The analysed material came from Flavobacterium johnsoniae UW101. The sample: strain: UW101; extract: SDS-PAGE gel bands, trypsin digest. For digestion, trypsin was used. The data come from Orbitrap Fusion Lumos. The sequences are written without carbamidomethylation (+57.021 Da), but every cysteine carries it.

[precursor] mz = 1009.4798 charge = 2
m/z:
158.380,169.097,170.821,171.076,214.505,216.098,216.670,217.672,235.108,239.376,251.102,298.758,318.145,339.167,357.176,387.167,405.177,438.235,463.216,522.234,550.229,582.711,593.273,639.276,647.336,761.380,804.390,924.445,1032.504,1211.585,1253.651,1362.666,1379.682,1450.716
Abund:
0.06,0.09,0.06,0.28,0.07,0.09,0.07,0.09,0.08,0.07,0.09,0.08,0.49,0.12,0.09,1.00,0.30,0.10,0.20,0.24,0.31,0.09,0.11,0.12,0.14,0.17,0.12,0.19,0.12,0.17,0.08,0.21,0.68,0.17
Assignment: (+26.02)-SGFSYAPASTVYNAIDSNK, 0.90
Precursor error: +1.1 ppm
Bond coverage: 10 of 18
Protein's organism: Flavobacterium johnsoniae
Observed mass: 2016.945 Da
Residues the ladder does not order: S1-G2, P7-A8, S9-V11, A14-I15, D16-K19
Ions assigned:
internal AP	169.097
b2+	171.076
internal FS	235.108
internal SY	251.102
b3+	318.145
internal PAST	357.176
b4-H2O+	387.167
b4+	405.177
y4+	463.216
b5-H2O+	550.229
b6+	639.276
y6+	647.336
y7+	761.380
y8+	924.445
y11+	1211.585
y13+	1379.682
y14+	1450.716